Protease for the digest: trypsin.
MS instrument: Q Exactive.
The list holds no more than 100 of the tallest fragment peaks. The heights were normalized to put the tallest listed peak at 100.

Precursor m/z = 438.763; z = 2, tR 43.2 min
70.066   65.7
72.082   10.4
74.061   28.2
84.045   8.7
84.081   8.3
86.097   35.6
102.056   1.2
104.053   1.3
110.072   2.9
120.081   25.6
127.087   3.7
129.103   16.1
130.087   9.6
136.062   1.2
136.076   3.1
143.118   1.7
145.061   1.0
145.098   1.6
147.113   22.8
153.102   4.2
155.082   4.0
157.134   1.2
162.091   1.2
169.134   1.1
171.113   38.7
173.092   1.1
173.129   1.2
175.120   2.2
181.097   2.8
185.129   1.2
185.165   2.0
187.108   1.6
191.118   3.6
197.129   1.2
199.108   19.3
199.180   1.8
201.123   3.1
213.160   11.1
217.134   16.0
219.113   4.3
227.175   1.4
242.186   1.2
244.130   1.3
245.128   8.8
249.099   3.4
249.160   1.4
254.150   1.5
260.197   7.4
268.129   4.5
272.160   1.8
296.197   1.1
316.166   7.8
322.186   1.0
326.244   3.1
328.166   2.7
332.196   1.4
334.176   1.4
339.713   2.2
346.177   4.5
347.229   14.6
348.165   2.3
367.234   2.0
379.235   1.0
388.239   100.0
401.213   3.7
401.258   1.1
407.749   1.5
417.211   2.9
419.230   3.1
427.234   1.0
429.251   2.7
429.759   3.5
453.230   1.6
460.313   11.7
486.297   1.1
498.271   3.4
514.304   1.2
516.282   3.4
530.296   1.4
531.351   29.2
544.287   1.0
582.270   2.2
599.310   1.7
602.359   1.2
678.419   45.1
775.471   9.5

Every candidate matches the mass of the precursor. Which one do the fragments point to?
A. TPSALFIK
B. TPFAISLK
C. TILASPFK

B
Matching b and y ions: 8 for A, 13 for B and 4 for C.

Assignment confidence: high, 99%
Assignments: 147.113 is y1, 260.197 is y2, 347.229 is y3, 460.313 is y4, 531.351 is y5, 678.419 is y6, 339.713 is y6²⁺, 775.471 is y7, 388.239 is y7²⁺, 199.108 is b2, 346.177 is b3, 417.211 is b4, 530.296 is b5, 129.103 is y1-H2O, 130.087 is y1-NH3, 242.186 is y2-H2O, 379.235 is y7-H2O²⁺, 181.097 is b2-H2O, 328.166 is b3-H2O, 74.061 is a1, 171.113 is a2, 429.759 is precursor-H2O²⁺, 157.134 is int. AI-CO, 173.129 is int. IS-CO, 185.129 is int. AI, 191.118 is int. FA-CO, 201.123 is int. IS, 217.134 is int. PF-CO, 219.113 is int. FA, 245.128 is int. PF, 254.150 is int. AIS-H2O, 272.160 is int. AIS, 316.166 is int. PFA, 332.196 is int. FAI, 419.230 is int. FAIS, 429.251 is int. PFAI, 516.282 is int. PFAIS, 70.066 is P immonium, 84.081 is K-NH3 immonium, 86.097 is L/I immonium, 120.081 is F immonium